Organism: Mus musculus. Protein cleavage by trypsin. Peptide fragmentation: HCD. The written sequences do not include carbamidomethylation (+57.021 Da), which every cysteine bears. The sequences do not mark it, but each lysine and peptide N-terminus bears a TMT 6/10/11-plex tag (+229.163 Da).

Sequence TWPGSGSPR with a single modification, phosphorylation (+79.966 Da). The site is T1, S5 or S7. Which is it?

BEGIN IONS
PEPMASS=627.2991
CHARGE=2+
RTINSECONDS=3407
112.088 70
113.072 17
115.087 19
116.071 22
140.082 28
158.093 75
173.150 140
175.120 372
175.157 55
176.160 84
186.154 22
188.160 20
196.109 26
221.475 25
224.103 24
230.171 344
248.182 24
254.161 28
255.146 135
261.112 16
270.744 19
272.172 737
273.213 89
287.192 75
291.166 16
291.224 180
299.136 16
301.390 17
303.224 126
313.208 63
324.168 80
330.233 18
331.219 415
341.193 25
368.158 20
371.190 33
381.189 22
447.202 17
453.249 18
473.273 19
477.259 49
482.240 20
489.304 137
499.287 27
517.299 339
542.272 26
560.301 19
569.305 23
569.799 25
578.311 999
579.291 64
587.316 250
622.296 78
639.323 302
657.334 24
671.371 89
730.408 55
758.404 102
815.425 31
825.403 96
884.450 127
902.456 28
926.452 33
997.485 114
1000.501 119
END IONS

The ion evidence from b5+ at 758.404 and b6+ at 815.425 matches a modified S7 and not a modification on S5. The ion evidence from b1+ at 331.219, b2+ at 517.299 and b5+ at 758.404 matches a modified S7 and not a modification on T1. So it is S7: TWPGSGS[+79.9663]PR.

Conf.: 99%
Annotated peaks:
175.120	y1+ +R
272.172	y2+ +P
331.219	b1+ +T
517.299	b2+ +W
671.371	b4+ +PG
758.404	b5+ +S
815.425	b6+ +G
158.093	y1-NH3+
254.161	y2-H2O+
255.146	y2-NH3+
341.193	y3-H3PO4+
542.272	y6-H3PO4+
639.323	y7-H3PO4+
825.403	y8-H3PO4+
499.287	b2-H2O+
884.450	b7-H3PO4+
303.224	a1+
489.304	a2+
730.408	a5+
578.311	precursor-H3PO4++
299.136	internal-PGSG
112.088	Imm-R-NH3
230.171	intact tag